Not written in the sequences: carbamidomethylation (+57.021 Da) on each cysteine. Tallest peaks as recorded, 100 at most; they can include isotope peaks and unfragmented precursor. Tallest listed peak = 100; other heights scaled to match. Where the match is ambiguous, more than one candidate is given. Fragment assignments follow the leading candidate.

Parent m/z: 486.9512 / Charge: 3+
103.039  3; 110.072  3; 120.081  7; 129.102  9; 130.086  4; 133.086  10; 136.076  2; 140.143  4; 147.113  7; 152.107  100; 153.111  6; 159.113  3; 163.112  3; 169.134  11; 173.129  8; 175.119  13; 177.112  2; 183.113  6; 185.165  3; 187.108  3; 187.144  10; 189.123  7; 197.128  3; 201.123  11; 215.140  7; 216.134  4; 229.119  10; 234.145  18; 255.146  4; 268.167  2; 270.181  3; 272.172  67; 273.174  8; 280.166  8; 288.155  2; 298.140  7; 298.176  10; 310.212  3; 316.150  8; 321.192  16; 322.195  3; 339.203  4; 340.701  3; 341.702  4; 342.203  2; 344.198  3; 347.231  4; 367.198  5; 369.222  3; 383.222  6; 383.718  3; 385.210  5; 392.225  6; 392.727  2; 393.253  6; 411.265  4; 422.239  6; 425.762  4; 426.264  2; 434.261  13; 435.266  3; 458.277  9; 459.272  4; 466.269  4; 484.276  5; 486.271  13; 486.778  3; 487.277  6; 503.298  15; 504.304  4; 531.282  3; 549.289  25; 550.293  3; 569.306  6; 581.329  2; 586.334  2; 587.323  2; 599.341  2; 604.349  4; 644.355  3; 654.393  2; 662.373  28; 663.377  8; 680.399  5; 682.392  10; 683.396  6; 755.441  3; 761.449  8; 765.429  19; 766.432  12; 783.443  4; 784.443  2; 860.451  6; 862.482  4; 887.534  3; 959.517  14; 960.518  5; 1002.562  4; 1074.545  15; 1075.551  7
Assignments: y1 (147.113) | y2 (234.145) | y3 (347.231) | y4 (434.261) | y5 (549.289) | y6 (662.373) | y7 (761.449) | y8 (862.482) | y12^2 (680.399) | b2 (187.108) | b3 (288.155) | b4 (484.276) | y1-H2O (129.102) | y1-NH3 (130.086) | y2-H2O (216.134) | y5-H2O (531.282) | y6-H2O (644.355) | b4-H2O (466.269) | b6-H2O^2 (340.701) | b11-H2O^2 (604.349) | a2 (159.113) | int LDS-H2O (298.140) | int LDS (316.150) | int STK(cr)-H2O (367.198) | int STK(cr) (385.210) | y4 iso1 (435.266) | y5 iso1 (550.293) | y6 iso1 (663.377)
Rank 1: VSTK(cr)LTVLDSLSK
Reliability: secure
Modified residues: crotonylation on K4
Elemental formula: C65H115N15O22
Calculated monoisotopic mass: 1457.8341 Da
Mass error: -1.6 ppm
Intensity explained: 25%
Protein: Phosphoglycerate kinase (pgk, Q8XD03)
Species: Escherichia coli
Neutral mass: 1457.832 Da

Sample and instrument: Taxonomy: Escherichia coli. Enzyme used for proteolysis: trypsin. Data were collected with HCD fragmentation on Q Exactive.